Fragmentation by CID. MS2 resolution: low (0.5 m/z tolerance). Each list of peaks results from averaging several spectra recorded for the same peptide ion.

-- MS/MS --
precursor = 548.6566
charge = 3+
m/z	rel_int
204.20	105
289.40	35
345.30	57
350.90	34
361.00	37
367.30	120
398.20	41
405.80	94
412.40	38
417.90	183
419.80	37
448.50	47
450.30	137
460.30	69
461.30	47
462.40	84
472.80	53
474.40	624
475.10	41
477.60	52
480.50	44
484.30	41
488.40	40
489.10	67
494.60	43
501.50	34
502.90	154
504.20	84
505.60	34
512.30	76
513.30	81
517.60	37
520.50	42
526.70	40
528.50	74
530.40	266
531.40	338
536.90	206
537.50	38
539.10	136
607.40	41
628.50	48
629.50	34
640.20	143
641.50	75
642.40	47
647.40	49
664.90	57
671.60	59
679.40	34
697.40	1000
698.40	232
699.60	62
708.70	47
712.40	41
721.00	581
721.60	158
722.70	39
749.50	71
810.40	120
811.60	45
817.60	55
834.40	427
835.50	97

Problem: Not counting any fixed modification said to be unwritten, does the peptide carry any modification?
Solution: Yes. The peptide carries the following: carbamidomethylation on C11.

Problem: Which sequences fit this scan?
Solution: INAVPLLLLGC(cam)LYGK
Match probability: 99%

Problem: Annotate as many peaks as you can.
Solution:
* 204.20 = y2
* 367.30 = y3
* 398.20 = b4
* 405.80 = y7^2+
* 417.90 = b8^2+
* 462.40 = y8^2+
* 474.40 = b9^2+
* 502.90 = b10^2+
* 640.20 = y5
* 697.40 = y6
* 698.40 = y6 13C
* 721.00 = b13^2+
* 721.60 = b7
* 722.70 = b7 13C
* 810.40 = y7
* 811.60 = y7 13C
* 834.40 = b8
* 835.50 = b8 13C

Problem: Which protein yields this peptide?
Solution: Uncharacterized protein C1604.03c (SPBC1604.03c, O94369), residues 39 to 53.